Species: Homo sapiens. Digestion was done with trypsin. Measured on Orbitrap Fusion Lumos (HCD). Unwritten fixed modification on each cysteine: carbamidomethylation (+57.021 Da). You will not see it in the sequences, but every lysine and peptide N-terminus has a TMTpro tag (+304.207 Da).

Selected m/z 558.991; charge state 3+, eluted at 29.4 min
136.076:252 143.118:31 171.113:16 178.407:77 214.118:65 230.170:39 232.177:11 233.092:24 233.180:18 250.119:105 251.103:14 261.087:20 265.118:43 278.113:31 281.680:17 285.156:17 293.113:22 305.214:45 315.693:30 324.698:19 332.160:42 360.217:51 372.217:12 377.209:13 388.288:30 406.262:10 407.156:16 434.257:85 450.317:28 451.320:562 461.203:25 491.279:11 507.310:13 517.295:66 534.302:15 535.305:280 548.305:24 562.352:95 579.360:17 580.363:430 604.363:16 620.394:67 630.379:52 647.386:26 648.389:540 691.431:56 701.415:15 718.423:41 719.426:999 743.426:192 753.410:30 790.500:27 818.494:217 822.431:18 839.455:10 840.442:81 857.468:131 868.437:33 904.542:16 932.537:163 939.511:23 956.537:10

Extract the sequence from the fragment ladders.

From precursor m/z 558.991 and charge 3+, the neutral mass comes to 1673.951 Da.

Starting from water plus a proton (19.018), the y series reads from the C-terminus:
y1 451.320: +432.302 = K(+304.21)
y2 580.363: +129.043 = E
y3 743.426: +163.063 = Y
y4 857.468: +114.042 = N
y5 956.537: +99.069 = V
The whole peptide (MH+) lies 718.42 above the last y ion, matching residues not identified by this step

b ladder, read from the N-terminal end, beginning with a proton (1.007):
b1 434.257: +433.250 = E with the terminal +304.21
b2 535.305: +101.048 = T
b3 648.389: +113.084 = L/I
b4 719.426: +71.037 = A
b5 818.494: +99.068 = V
b6 932.537: +114.043 = N
From the end of the b ladder to the whole peptide (MH+, less water): 724.41 = residues not identified by this step

Peptide: ETLAVNYEK | calculated mass: 1673.949 Da. Caveat: nothing in these steps tells L from I.

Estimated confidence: 99%
Fragment annotation: 136.076 immonium Y, 143.118 internal-AV-CO, 171.113 internal-AV, 214.118 internal-VN, 250.119 internal-NY-CO, 265.118 internal-YE-CO, 278.113 internal-NY, 281.680 y2-H2O(2+), 285.156 internal-AVN, 293.113 internal-YE, 305.214 tag ion, 372.217 y3(2+), 406.262 a1, 407.156 internal-NYE, 434.257 b1, 451.320 y1, 507.310 a2, 517.295 b2-H2O, 535.305 b2, 562.352 y2-H2O, 580.363 y2, 620.394 a3, 630.379 b3-H2O, 648.389 b3, 691.431 a4, 701.415 b4-H2O, 719.426 b4, 743.426 y3, 790.500 a5, 818.494 b5, 839.455 y4-H2O, 840.442 y4-NH3, 857.468 y4, 904.542 a6, 932.537 b6, 939.511 y5-NH3, 956.537 y5